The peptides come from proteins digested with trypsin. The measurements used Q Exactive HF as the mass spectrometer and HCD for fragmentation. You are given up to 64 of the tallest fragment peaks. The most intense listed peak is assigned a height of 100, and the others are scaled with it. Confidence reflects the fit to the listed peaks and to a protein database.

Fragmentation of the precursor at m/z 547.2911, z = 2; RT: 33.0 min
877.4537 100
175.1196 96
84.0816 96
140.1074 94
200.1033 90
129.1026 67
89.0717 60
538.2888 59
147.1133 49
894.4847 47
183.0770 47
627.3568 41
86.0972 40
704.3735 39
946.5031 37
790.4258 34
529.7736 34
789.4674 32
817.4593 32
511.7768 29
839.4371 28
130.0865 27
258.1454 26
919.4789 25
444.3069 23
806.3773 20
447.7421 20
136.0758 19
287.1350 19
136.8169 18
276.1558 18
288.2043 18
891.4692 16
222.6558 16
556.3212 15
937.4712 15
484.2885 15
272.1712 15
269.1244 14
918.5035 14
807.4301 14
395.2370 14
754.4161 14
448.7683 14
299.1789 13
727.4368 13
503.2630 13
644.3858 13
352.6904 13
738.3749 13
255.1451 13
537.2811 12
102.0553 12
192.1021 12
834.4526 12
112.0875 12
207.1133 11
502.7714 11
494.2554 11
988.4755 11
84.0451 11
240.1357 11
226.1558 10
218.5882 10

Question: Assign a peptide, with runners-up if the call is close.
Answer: AQSYAERLR
Confidence: 0.99
Alternative assignments: none

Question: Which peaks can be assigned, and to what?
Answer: 84.0451 -> imm. E-H2O; 86.0972 -> imm. L/I; 102.0553 -> imm. E; 112.0875 -> imm. R-NH3; 136.0758 -> imm. Y; 175.1196 -> y1; 183.0770 -> b2-NH3; 200.1033 -> b2; 269.1244 -> b3-H2O; 287.1350 -> b3; 288.2043 -> y2; 444.3069 -> y3; 447.7421 -> y7++; 502.7714 -> y8-H2O++; 503.2630 -> y8-NH3++; 511.7768 -> y8++; 538.2888 -> precursor-H2O++; 556.3212 -> y4-NH3; 627.3568 -> y5-NH3; 644.3858 -> y5; 790.4258 -> y6-NH3; 806.3773 -> b7; 877.4537 -> y7-NH3; 891.4692 -> a8; 894.4847 -> y7; 919.4789 -> b8

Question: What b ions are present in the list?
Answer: b2, b3, b7 and b8.

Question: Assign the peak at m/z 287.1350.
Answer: m/z 287.1350: b3, the first 3 residues (AQS), charge 1+.

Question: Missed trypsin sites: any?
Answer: Yes, 1; the enzyme did not cut after R7.